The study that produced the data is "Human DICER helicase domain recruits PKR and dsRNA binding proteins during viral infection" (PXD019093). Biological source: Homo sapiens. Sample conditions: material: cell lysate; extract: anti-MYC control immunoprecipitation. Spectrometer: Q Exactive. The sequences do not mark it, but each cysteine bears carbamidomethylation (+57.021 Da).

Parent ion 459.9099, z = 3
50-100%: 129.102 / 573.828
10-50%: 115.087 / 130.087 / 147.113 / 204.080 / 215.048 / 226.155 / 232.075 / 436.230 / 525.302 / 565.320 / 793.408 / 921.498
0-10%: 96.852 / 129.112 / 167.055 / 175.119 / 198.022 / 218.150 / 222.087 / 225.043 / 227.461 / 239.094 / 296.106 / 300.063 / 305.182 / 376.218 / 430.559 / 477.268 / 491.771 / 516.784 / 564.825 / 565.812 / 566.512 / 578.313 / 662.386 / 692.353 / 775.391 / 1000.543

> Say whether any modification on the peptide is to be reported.
None.

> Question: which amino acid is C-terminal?
That is lysine (K).

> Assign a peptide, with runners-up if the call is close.
ACPKKTNTTASAK [0.99]

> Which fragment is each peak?
129.102: y1-H2O; 130.087: y1-NH3; 147.113: y1; 204.080: a2; 218.150: y2; 226.155: internal PK; 232.075: b2; 305.182: y3; 376.218: y4; 436.230: y12+++; 477.268: y5; 516.784: y10-NH3++; 525.302: y10++; 564.825: y11-H2O++; 565.320: y11-NH3++; 573.828: y11++; 578.313: y6; 692.353: y7; 775.391: y8-H2O; 793.408: y8; 921.498: y9